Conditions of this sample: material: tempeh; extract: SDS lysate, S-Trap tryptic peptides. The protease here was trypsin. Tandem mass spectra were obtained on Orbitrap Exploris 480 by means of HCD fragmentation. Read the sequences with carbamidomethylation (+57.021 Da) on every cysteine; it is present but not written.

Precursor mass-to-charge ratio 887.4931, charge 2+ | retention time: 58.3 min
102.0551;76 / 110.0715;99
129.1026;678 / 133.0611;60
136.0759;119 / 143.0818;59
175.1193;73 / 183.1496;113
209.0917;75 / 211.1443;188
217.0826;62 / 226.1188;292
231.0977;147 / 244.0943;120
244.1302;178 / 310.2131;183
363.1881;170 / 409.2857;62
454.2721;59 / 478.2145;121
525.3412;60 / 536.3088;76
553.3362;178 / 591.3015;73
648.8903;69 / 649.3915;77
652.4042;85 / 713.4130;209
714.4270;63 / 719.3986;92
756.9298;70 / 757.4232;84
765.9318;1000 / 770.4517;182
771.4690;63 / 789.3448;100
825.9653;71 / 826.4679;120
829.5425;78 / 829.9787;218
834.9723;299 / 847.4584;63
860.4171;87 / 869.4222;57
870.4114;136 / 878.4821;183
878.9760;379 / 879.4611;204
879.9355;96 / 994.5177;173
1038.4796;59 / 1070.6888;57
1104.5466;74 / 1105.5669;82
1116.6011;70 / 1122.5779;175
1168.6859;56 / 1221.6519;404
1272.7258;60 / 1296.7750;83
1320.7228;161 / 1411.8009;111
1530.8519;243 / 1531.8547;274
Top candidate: KVQ[Deamidated]PVVDFTVKLDER
ID confidence: 45%
Assignments:
175.1193	y1
1122.5779	y9
1221.6519	y10
1320.7228	y11
454.2721	b4
553.3362	b5
652.4042	b6
211.1443	b2-NH3
536.3088	b5-NH3
525.3412	a5
878.4821	parent-H2O²⁺
878.9760	parent-NH3²⁺
102.0551	immonium E